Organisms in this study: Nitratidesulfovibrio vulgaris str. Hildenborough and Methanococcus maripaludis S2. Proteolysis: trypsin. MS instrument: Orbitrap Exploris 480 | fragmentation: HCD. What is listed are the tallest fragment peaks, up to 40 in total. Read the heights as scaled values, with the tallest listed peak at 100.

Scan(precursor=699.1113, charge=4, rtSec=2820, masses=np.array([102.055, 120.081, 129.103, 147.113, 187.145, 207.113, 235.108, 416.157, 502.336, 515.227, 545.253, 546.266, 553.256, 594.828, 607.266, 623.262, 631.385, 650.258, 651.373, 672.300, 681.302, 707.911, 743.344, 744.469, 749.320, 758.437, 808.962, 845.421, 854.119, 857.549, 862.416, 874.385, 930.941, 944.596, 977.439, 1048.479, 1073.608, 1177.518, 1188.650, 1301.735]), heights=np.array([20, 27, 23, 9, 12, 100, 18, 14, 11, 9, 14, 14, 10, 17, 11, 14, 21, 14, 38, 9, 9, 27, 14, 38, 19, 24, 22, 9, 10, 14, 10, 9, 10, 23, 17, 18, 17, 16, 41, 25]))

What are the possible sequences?
SFDYHVIDAETTLLDESILENLKK (0.99)

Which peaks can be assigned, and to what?
a2 = 207.11; y10 = 1188.65; y6 = 744.47; y11^2 = 651.37; y12^2 = 707.91; imm(F) = 120.08; y11 = 1301.74; y13^2 = 758.44; y1-H2O = 129.10; y14^2 = 808.96; y5 = 631.39; imm(E) = 102.06; b6 = 749.32; b9 = 1048.48; b2 = 235.11; b8 = 977.44; y10^2 = 594.83; b10 = 1177.52; int(DYH) = 416.16; y7 = 857.55; b5 = 650.26; y4 = 502.34; b7 = 862.42; int(DYHV) = 515.23; y1 = 147.11; b12-H2O^2 = 681.30

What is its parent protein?
Conserved hypothetical Archael protein (MMP1688, Q6LWM1, Methanococcus maripaludis), residues 28 to 51.

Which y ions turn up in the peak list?
y1, y4, y5, y6, y7, y10, y11, y12, y13 and y14.

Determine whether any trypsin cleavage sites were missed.
1 altogether: after K23.